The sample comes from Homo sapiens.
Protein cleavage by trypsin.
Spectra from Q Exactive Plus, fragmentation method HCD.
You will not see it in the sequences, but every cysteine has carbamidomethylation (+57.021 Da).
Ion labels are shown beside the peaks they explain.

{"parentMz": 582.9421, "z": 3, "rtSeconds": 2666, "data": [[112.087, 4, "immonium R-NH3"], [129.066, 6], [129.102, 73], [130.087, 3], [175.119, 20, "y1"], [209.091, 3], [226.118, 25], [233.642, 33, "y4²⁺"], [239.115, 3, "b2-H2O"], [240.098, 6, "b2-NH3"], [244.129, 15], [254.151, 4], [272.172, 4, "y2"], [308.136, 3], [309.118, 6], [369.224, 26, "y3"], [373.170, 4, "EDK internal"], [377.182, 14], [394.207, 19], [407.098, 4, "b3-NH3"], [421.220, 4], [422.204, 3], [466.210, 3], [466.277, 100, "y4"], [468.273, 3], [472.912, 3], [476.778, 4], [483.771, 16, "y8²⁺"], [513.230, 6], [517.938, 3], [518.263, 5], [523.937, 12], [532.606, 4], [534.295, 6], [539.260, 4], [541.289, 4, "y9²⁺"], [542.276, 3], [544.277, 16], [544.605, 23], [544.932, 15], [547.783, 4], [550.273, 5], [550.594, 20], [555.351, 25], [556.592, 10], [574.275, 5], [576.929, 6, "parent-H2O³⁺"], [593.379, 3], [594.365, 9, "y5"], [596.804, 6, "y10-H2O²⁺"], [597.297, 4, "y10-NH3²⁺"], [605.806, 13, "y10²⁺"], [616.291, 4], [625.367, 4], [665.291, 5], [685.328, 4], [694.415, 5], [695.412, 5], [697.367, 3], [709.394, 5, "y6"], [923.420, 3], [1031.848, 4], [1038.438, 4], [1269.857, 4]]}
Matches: {"QQS[+79.9663]IEDKEDKPPPR": "confident"}
PTMs: phosphorylation on S3
Calculated monoisotopic mass: 1745.7985 Da
Explained intensity: 40%
Measured neutral mass: 1745.804 Da
Residues the ladder does not order: Q1-I4, K7-E8